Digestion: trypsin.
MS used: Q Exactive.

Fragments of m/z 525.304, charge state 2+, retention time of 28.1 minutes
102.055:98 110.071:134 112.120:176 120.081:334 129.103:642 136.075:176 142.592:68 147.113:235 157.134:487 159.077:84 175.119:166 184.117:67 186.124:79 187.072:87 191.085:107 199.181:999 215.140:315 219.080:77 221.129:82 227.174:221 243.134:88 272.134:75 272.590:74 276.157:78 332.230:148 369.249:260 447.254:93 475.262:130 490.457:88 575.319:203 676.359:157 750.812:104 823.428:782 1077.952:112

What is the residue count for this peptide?
It has 10 residues.

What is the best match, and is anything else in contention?
IIFTGADGKK
Estimated probability: 0.99

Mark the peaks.
199.181: a2
823.428: y8
129.103: y1-H2O
120.081: F immonium
147.113: y1
227.174: b2
575.319: y6
676.359: y7
332.230: y3
447.254: y4
187.072: internal-AD
159.077: internal-TG
186.124: internal-GK